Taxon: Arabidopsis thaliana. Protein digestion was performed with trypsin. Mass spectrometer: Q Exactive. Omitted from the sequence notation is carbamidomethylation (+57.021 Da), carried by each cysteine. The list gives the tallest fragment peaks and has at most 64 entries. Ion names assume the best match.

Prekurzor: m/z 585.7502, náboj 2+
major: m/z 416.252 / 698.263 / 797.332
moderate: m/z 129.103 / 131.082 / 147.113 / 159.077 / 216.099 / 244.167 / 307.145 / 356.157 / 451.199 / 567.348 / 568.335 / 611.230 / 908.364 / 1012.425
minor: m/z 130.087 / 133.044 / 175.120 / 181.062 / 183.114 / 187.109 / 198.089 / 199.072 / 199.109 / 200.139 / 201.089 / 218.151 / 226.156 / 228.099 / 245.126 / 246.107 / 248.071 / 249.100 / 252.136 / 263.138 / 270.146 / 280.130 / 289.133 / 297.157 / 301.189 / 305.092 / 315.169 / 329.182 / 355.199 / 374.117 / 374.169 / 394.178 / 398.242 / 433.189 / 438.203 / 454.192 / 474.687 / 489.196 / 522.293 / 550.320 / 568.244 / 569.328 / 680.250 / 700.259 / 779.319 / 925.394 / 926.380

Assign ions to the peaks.
y1-H2O 129.10; y1-NH3 130.09; a2 131.08; imm. C(cam) 133.04; y1 147.11; b2 159.08; internal VS 187.11; internal SQ-H2O 198.09; internal SQ 216.10; b3-H2O 228.10; b3 246.11; internal SC 248.07; y2-H2O 289.13; internal SQV-H2O 297.16; internal SCG 305.09; y2 307.15; internal SQV 315.17; b4-H2O 356.16; b4 374.17; y3 394.18; y4-H2O 433.19; y4 451.20; y8-H2O^2+ 454.19; y5 611.23; y6-H2O 680.25; y6 698.26; y7-H2O 779.32; y7 797.33; y8-NH3 908.36; y8 925.39; y9 1012.43

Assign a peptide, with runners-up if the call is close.
SASQVSCGSCK (prob. 0.99)

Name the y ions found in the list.
y1, y2, y3, y4, y5, y6, y7, y8 and y9.

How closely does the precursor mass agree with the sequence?
m/z (calc) = 585.7475; error = +4.6 ppm.